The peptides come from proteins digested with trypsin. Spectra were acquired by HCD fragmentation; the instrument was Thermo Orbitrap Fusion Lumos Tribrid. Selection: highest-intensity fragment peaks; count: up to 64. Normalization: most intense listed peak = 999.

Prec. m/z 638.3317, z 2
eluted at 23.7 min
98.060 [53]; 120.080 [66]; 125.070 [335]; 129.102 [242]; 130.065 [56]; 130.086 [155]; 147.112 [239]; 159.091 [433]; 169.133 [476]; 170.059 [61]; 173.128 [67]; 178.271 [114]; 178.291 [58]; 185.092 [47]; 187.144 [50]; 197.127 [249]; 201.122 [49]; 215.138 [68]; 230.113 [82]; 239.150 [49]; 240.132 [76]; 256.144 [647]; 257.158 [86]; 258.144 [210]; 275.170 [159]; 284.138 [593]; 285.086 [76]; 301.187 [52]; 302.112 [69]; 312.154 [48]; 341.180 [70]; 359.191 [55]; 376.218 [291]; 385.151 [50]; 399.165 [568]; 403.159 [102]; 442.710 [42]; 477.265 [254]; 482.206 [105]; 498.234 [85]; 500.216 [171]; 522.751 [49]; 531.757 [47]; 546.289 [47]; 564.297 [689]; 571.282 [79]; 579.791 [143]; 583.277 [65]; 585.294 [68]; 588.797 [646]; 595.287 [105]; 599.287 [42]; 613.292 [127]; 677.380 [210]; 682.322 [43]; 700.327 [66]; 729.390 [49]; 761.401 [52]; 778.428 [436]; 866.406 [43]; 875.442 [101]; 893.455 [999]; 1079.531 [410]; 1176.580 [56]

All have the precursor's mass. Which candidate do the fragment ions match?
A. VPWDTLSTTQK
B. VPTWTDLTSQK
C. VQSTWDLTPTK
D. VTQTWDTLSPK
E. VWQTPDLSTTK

A: VPWDTLSTTQK. Matched ions (b and y): 13 for A, 8 for B, 3 for C, 4 for D and 5 for E.

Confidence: 0.99
Fragment annotation: [(893.455, "y8"), (564.297, "y5"), (256.144, "int(PW-CO)"), (588.797, "y10++"), (284.138, "int(PW)"), (399.165, "int(PWD)"), (169.133, "a2"), (778.428, "y7"), (159.091, "Imm-W"), (1079.531, "y9"), (376.218, "y3"), (477.265, "y4"), (197.127, "b2"), (129.102, "y1-H2O"), (147.112, "y1"), (677.380, "y6"), (258.144, "y2-NH3"), (500.216, "int(PWDT)"), (275.170, "y2"), (130.086, "y1-NH3"), (579.791, "y10-H2O++"), (613.292, "int(PWDTL)"), (403.159, "int(WDT)"), (875.442, "y8-H2O"), (257.158, "y2-H2O"), (498.234, "b4"), (230.113, "int(TQ)"), (302.112, "int(WD)"), (215.138, "int(TL)"), (173.128, "int(LS-CO)"), (700.327, "int(PWDTLS)"), (1176.580, "y10"), (359.191, "y3-NH3"), (761.401, "y7-NH3"), (385.151, "int(WDT-H2O)"), (187.144, "int(TL-CO)"), (201.122, "int(LS)"), (531.757, "y9-NH3++"), (546.289, "y5-H2O")]